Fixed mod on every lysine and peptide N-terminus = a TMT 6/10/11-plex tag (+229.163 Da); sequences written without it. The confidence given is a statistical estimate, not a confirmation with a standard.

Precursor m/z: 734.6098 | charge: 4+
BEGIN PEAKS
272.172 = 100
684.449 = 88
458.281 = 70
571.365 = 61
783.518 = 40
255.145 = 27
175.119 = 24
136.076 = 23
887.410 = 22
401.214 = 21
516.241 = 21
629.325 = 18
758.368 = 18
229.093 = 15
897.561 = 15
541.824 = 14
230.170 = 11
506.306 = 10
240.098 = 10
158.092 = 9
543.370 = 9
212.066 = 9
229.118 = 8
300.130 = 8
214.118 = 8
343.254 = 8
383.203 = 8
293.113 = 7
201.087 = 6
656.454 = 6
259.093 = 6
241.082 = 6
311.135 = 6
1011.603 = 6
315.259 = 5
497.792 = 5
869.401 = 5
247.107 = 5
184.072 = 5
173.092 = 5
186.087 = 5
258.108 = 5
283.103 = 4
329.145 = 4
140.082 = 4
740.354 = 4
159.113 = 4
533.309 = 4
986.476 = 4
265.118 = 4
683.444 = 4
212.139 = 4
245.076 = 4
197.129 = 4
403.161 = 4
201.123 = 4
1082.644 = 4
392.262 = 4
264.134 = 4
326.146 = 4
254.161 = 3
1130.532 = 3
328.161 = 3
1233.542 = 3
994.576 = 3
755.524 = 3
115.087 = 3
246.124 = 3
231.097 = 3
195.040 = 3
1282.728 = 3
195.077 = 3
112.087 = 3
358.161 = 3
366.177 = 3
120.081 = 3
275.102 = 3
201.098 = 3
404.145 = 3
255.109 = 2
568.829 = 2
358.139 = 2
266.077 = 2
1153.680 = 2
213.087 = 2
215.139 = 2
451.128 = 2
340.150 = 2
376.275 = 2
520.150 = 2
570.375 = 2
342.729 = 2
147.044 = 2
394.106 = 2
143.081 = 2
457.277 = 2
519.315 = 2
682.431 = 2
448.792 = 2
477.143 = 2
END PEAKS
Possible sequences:
- IDILVNNAAEQYECGSVEEIDEPR [firm, 99%]
Modifications: only the fixed ones
Elemental formula: C122[13C]4H200N31[15N]O46S
Theoretical neutral mass: 2934.4120 Da
Mass error: -0.6 ppm
Taxon: Pisum sativum
Neutral mass: 2934.410 Da
Ions assigned:
112.087: immonium R-NH3
115.087: internal AA-CO
136.076: immonium Y
143.081: internal AA
158.092: y1-NH3
173.092: internal AE-CO
175.119: y1
186.087: internal NA
201.087: internal AE
201.098: internal NN-CO
201.123: internal DI-CO
214.118: internal VN
229.093: internal NN
229.118: internal DI
230.170: tag ion
231.097: internal EE-CO
240.098: internal EQ-H2O
241.082: internal EE-H2O
245.076: internal DE
254.161: y2-H2O
255.145: y2-NH3
258.108: internal EQ
259.093: internal EE
265.118: internal YE-CO
272.172: y2
275.102: internal YE-H2O
293.113: internal YE
300.130: internal NNA
311.135: internal AEQ-H2O
315.259: a1
328.161: internal VNN
329.145: internal AEQ
340.150: internal VEE-H2O
343.254: b1
358.161: internal VEE
383.203: y3-H2O
401.214: y3
458.281: b2
516.241: y4
543.370: a3
571.365: b3
629.325: y5
656.454: a4
684.449: b4
740.354: y6-H2O
755.524: a5
758.368: y6
783.518: b5
869.401: y7-H2O
887.410: y7
897.561: b6
986.476: y8
994.576: b7-NH3
1011.603: b7
1082.644: b8
1130.532: y10
1153.680: b9
1233.542: y11
1282.728: b10

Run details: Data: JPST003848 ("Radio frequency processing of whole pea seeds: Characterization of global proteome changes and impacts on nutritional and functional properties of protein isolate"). The sample material stems from Lathyrus oleraceus subsp. oleraceus. The sample: material: seed protein isolate. Enzymatic digestion was performed using trypsin. Spectra were recorded on Q Exactive using HCD fragmentation.